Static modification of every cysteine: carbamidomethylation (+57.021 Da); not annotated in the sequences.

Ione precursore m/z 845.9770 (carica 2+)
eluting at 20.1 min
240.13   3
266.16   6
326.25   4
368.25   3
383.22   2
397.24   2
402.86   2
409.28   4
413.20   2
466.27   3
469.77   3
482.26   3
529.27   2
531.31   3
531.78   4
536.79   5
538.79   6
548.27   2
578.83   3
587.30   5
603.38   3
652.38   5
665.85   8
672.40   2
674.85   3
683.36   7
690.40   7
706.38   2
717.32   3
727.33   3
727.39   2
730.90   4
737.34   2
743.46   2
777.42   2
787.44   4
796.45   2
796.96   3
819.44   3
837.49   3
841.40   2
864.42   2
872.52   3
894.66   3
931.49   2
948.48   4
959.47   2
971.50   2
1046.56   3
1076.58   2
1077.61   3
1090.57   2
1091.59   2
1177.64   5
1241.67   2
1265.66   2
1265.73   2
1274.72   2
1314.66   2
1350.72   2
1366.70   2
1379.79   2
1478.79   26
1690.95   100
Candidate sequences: {"VLITSTKEESLTIEK": 0.99}
Mods: none; Formula: C74H131N17O27; Explained intensity: 61%; Bond coverage: 9 of 14; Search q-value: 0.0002; Neutral mass: 1689.939 Da; Stretches of unproven order: T4-S5, L11-K15
Matched peaks: b3 (326.25); b4-H2O (409.28); y9++ (538.79); y5 (603.38); y6-H2O (672.40); y12-NH3++ (674.85); y12++ (683.36); y6 (690.40); y13-H2O++ (730.90); b7 (743.46); y14-H2O++ (787.44); y14++ (796.45); y14++ M+1 (796.96); y7 (819.44); b8 (872.52); y8 (948.48); y9 (1076.58); y10 (1177.64); y13 (1478.79); prec (1690.95)

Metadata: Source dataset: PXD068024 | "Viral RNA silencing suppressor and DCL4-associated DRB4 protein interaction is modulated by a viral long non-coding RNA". Organism: Nicotiana benthamiana. Experimental condition: material: leaf; treatment: TurboID-EYFP-p14 (bait); extract: streptavidin enrichment of biotinylated proteins; dose: 200 µM biotin; time: 40 h post-infiltration plus 6 h biotin; method: timsTOF Pro 2, DDA. Cleavage enzyme: trypsin.